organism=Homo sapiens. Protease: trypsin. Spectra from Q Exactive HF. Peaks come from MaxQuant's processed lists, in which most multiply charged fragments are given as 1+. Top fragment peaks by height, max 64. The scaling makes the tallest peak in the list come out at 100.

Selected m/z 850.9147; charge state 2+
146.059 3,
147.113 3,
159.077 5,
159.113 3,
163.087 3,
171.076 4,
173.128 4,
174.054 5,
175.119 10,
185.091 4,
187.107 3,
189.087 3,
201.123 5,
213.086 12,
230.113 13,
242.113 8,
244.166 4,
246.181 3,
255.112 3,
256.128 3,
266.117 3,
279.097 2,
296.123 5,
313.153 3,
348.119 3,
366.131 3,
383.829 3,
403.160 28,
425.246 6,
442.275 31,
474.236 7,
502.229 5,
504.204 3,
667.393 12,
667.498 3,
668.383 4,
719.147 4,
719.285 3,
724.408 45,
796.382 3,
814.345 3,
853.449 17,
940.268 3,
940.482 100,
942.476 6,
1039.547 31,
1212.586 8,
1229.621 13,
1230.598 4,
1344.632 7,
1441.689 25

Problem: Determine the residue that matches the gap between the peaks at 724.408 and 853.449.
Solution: Observed difference: 129.041. Matching residue: glutamate (E). Residue mass: 129.043.

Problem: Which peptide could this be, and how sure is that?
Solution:
#1 ASTPDW(+3.99)VSEGPQPGLR	90%

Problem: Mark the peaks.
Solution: 159.077 b2 | 159.113 int VS-CO | 171.076 int ST-H2O | 175.119 y1 | 185.091 int PD-CO | 187.107 int VS | 189.087 int ST | 213.086 int PD | 242.113 b3-H2O | 403.160 int PDW(+3.99) | 425.246 y4-NH3 | 442.275 y4 | 502.229 int PDW(+3.99)V | 504.204 int TPDW(+3.99) | 667.393 y6 | 724.408 y7 | 853.449 y8 | 940.482 y9 | 1039.547 y10 | 1212.586 y11-NH3 | 1229.621 y11 | 1344.632 y12 | 1441.689 y13

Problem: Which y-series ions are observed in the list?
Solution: y1, y4, y6, y7, y8, y9, y10, y11, y12 and y13.

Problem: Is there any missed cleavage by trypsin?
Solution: Zero.

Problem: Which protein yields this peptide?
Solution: Mitotic interactor and substrate of PLK1 (MISP, Q8IVT2), residues 375 to 390.

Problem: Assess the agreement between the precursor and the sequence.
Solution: Computed m/z 850.9156, giving -1.0 ppm error.